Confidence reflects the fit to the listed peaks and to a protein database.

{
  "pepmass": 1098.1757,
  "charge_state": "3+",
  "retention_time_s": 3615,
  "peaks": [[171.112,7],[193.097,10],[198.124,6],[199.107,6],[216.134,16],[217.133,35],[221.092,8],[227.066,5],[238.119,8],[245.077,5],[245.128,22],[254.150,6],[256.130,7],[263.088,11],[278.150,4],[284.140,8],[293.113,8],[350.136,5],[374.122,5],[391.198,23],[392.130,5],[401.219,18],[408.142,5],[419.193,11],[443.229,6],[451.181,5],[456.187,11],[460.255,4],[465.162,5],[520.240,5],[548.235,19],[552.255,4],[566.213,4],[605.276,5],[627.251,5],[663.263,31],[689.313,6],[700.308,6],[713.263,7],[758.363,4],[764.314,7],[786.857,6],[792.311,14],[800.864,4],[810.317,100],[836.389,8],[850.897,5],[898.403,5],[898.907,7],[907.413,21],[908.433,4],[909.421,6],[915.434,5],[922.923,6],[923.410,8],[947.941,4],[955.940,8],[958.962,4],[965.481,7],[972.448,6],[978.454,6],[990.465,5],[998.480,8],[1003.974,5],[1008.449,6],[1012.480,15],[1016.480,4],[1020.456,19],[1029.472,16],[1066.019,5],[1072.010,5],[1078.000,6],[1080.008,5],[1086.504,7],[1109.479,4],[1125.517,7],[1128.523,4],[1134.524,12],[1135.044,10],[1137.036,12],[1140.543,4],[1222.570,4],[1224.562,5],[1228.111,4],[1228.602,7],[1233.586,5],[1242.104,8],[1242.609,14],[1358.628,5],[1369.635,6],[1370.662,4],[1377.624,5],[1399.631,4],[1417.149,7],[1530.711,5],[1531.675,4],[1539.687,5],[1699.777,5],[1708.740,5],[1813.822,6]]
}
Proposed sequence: SKPFPWGDGNHTLFHNSHVNPLPTGYEDE
Match confidence: high
Theoretical neutral mass: 3291.5010 Da; Mass error: +1.3 ppm; Matched intensity: 48%; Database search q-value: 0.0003; Neutral mass: 3291.505 Da; Order not shown by the fragments: S1-K2, P3-F4, P5-D8, H11-F14, H15-H18, T24-Y26, D28-E29
Fragment annotation:
mz,ion
810.32,y7
663.26,int(PTGYED)
548.24,int(PTGYE)
1020.46,y9
216.13,b2
1242.61,b22(2+) M+1
792.31,y7-H2O
1137.04,b20(2+)
419.19,int(PTGY)
263.09,y2
456.19,int(PWGD)
923.41,y8
1242.10,b22(2+)
238.12,int(PTG-H2O)
1086.50,b10
713.26,y6
1417.15,y25(2+)
256.13,int(PTG)
199.11,b2-NH3
972.45,b9
443.23,b4-NH3
909.42,b16-H2O(2+)
700.31,int(PFPWGD)
198.12,b2-H2O
915.43,b8
465.16,int(GYED)
408.14,int(YED)
1233.59,y11
627.25,int(PWGDGN)
392.13,y3
898.40,b8-NH3
1080.01,b19(2+)
245.08,y2-H2O
1708.74,y15
350.14,int(GYE)
451.18,int(TGYE)
374.12,y3-H2O
460.26,b4
1128.52,b20-NH3(2+)

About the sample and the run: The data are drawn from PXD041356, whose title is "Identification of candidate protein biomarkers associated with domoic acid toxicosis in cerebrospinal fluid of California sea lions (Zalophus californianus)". The sample under study is from Zalophus californianus. Conditions of this sample: material: cerebrospinal fluid; setting: stranded animals in rehabilitation, collected post-mortem. Protease: trypsin. These spectra were measured on Orbitrap Fusion Lumos.